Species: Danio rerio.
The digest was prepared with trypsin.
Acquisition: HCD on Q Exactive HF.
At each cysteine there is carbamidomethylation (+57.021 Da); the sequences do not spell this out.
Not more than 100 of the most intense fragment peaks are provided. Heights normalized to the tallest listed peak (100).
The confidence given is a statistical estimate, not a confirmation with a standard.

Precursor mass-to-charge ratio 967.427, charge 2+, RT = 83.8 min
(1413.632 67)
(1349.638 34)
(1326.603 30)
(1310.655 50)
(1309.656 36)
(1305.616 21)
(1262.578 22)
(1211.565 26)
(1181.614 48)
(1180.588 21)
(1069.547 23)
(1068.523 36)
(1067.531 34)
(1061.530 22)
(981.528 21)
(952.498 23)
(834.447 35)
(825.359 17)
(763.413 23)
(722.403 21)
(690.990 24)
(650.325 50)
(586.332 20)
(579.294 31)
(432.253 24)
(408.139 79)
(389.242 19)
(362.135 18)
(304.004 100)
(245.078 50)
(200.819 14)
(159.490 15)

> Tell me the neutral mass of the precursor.
The value is 1932.839 Da, the product of (m/z − 1.00728) and 2.

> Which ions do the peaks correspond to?
432.253 is y4; 579.294 is y5; 650.325 is y6; 763.413 is y7; 834.447 is y8; 981.528 is y9; 1211.565 is y11; 1326.603 is y12; 1413.632 is y13; 245.078 is b2; 408.139 is b3; 586.332 is y6-CH4SO; 1349.638 is y13-CH4SO

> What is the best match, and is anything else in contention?
- EDYLSDDDFALAM[Oxidation]GISR | firm
Probably mixed in: LLQTSM[Oxidation]EAVAGQENVEIDTEGYLLEK/3 at m/z 966.14, with 389.242 is y3; 952.498 is y8; 1067.531 is y9; 1309.656 is y11